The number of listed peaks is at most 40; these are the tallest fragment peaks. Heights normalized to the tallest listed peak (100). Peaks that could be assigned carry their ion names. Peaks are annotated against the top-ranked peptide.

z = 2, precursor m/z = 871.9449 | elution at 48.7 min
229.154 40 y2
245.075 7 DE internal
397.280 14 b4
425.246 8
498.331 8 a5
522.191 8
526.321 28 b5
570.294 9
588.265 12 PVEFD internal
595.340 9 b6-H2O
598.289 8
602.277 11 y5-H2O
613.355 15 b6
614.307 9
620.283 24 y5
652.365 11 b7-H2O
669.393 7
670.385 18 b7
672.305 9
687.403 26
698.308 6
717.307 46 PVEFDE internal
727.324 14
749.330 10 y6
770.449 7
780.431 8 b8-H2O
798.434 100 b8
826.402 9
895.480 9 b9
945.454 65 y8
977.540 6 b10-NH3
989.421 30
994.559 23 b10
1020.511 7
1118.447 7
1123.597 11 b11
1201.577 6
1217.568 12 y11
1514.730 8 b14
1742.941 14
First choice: AILVESGQPVEFDEPL, 99%
PTMs: none; Elemental formula: C79H123N17O27; Theoretical neutral mass: 1741.8774 Da; Cleavages seen: 9 of 15; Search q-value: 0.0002; Protein: Biotin carboxyl carrier protein of acetyl-CoA carboxylase (accB, P0ABE0); Taxon: Escherichia coli; Precursor neutral mass: 1741.875 Da; Peptide ends: one end was not made by the enzyme

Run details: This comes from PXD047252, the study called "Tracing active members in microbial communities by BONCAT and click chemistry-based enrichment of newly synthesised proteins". Species in the dataset: Saccharomyces cerevisiae and Escherichia coli str. K-12 substr. W3110. The sample: extract: newly synthesised protein eluate (amino acid-blocked streptavidin beads). Digested with trypsin. Acquisition was done on Bruker Daltonics timsTOF series.